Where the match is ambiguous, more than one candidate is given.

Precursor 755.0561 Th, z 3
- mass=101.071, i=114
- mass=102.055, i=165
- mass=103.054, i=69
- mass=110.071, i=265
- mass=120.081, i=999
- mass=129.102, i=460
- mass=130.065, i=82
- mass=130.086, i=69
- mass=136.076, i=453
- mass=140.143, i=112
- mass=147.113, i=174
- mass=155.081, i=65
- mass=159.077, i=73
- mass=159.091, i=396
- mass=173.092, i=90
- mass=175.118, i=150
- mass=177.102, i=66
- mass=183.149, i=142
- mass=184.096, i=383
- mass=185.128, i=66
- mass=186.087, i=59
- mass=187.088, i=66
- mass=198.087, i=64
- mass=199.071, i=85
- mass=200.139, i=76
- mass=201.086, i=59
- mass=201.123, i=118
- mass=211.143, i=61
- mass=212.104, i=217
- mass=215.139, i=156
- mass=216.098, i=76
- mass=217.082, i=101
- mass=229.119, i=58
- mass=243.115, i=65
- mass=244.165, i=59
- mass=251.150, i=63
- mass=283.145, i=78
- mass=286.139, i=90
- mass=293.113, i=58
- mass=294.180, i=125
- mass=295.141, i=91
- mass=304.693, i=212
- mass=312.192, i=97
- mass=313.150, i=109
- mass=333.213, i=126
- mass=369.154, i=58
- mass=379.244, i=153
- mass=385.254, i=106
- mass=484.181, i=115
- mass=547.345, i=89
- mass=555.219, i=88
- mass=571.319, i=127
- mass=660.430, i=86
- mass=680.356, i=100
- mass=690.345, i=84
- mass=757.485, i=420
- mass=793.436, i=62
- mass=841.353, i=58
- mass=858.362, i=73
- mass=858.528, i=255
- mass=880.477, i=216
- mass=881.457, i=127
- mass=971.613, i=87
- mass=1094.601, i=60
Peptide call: EAWDAGK(+100.02)FASEITPITISVK, 0.90
Mods: succinylation on K7
Elemental formula: C103H159N23O34
Monoisotopic mass: 2262.1420 Da
Mass error: +2.0 ppm
Intensity explained: 55%
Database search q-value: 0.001
Source protein: Acetyl-CoA acetyltransferase, mitochondrial (Acat1, Q8QZT1)
Protein positions: 221-240
Neutral mass: 2262.146 Da
Order taken from the database: E1-A2, W3-K7, F8-E11, T16-I17, S18-V19
Ions assigned:
- 102.055: a1
- 120.081: imm. F
- 129.102: y1-H2O
- 130.086: y1-NH3
- 147.113: y1
- 159.077: AS internal
- 159.091: imm. W
- 173.092: a2
- 183.149: PI-CO internal
- 199.071: SE-H2O internal
- 201.086: b2
- 201.123: IS internal
- 211.143: PI internal
- 215.139: y4-NH3^2
- 217.082: SE internal
- 286.139: GK(+100.02) internal
- 294.180: ITP-H2O internal
- 312.192: ITP internal
- 333.213: y3
- 369.154: b3-H2O
- 379.244: y7^2
- 484.181: b4-H2O
- 547.345: y5
- 555.219: b5-H2O
- 660.430: y6
- 757.485: y7
- 858.362: b7
- 858.528: y8
- 971.613: y9

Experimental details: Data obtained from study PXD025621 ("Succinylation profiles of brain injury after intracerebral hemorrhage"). Organism of origin: Mus musculus. The protease used was trypsin. Run on Q Exactive HF, fragmented with HCD.